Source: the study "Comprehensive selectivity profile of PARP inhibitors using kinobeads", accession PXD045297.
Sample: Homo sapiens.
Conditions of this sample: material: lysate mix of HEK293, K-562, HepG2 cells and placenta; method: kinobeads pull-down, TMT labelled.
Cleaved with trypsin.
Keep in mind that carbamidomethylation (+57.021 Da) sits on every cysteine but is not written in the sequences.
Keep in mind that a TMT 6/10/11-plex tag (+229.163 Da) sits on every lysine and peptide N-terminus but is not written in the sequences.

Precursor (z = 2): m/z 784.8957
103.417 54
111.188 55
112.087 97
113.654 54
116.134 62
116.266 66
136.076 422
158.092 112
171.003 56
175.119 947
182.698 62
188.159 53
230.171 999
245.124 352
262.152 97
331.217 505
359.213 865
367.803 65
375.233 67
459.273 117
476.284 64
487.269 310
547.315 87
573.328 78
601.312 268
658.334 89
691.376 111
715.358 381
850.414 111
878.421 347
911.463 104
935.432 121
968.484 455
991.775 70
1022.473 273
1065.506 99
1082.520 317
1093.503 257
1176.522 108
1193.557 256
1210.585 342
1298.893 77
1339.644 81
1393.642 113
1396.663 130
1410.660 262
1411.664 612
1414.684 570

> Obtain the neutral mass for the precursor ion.
1567.777 Da, which is the difference m/z − 1.00728 multiplied by 2.

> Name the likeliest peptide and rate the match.
EQNGGYGSATLSR, 0.99

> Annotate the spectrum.
175.119 -> y1 +R, 262.152 -> y2 +S, 375.233 -> y3 +L, 476.284 -> y4 +T, 547.315 -> y5 +A, 691.376 -> y7 +GS, 911.463 -> y9 +GY, 968.484 -> y10 +G, 1082.520 -> y11 +N, 1210.585 -> y12 +Q, 359.213 -> b1 +E, 487.269 -> b2 +Q, 601.312 -> b3 +N, 658.334 -> b4 +G, 715.358 -> b5 +G, 878.421 -> b6 +Y, 935.432 -> b7 +G, 1022.473 -> b8 +S, 1093.503 -> b9 +A, 158.092 -> y1-NH3, 245.124 -> y2-NH3, 1065.506 -> y11-NH3, 1193.557 -> y12-NH3, 331.217 -> a1, 459.273 -> a2, 573.328 -> a3, 112.087 -> immonium R-NH3, 136.076 -> immonium Y, 230.171 -> cleaved tag